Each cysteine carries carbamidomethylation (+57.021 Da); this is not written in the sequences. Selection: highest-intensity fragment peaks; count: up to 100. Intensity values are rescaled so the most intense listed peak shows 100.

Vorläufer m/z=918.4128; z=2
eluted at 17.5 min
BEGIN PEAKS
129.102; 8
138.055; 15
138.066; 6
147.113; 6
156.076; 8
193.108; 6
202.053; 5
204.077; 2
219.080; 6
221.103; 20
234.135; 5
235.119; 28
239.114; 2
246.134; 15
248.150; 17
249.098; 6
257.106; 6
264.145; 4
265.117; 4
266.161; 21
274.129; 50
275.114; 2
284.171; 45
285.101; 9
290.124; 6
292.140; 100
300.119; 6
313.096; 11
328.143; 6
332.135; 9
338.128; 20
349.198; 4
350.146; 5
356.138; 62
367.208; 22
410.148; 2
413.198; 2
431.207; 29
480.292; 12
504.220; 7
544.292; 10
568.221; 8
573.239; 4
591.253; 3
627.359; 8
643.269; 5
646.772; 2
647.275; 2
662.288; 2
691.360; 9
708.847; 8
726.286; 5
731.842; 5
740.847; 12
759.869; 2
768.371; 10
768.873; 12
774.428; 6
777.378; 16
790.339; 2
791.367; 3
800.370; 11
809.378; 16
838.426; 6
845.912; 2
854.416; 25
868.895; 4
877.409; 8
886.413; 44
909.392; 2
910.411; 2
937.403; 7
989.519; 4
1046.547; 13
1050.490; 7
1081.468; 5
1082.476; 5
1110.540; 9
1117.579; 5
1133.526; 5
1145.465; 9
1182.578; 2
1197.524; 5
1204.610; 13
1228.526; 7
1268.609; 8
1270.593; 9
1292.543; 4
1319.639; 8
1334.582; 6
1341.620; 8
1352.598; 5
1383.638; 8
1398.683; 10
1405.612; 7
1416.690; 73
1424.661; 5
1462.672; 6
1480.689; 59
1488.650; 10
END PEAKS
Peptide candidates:
  AM[+15.9949]HPDSAGSQFFIM[+15.9949]HK - very high
Modified residues: oxidation on M2 and oxidation on M14 | Calculated monoisotopic mass: 1834.8131 Da | Backbone bonds with an ion: 11 of 15 | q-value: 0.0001 | Species: Roseburia intestinalis | Precursor neutral mass: 1834.811 Da | Residues the ladder does not order: A1-M2, S6-A7, G8-Q10
Peak identities: 147.113 y1, 284.171 y2, 431.207 y3, 544.292 y4, 691.360 y5, 838.426 y6, 1110.540 y9, 1268.609 y11, 1383.638 y12, 1480.689 y13, 740.847 y13^2, 809.378 y14^2, 219.080 b2, 356.138 b3, 568.221 b5, 726.286 b7, 1145.465 b11, 573.239 b11^2, 1292.543 b12, 646.772 b12^2, 1405.612 b13, 129.102 y1-H2O, 266.161 y2-H2O, 367.208 y3-CH4SO, 413.198 y3-H2O, 480.292 y4-CH4SO, 627.359 y5-CH4SO, 774.428 y6-CH4SO, 989.519 y8-CH4SO, 1046.547 y9-CH4SO, 1117.579 y10-CH4SO, 1204.610 y11-CH4SO, 1319.639 y12-CH4SO, 1416.690 y13-CH4SO, 1462.672 y13-H2O, 708.847 y13-CH4SO^2, 731.842 y13-H2O^2, 777.378 y14-CH4SO^2, 800.370 y14-H2O^2, 292.140 b3-CH4SO, 338.128 b3-H2O, 504.220 b5-CH4SO, 591.253 b6-CH4SO, 662.288 b7-CH4SO, 1081.468 b11-CH4SO, 1341.620 b13-CH4SO, 1488.650 b14-CH4SO, 328.143 a3, 886.413 p-CH4SO^2, 300.119 int(PDS), 350.146 int(HPD), 647.275 b12^2 M+1, 1082.476 b11-CH4SO M+1

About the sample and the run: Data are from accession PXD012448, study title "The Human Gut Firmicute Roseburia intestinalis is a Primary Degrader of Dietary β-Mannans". Sampled organism(s): Roseburia intestinalis L1-82. Conditions of this sample: strain: L1-82; genome: PRJNA30005; medium: YCFA with 0.5% glucose; time: mid-exponential phase. Digestion: trypsin. Instrument = Q Exactive; fragmentation = HCD.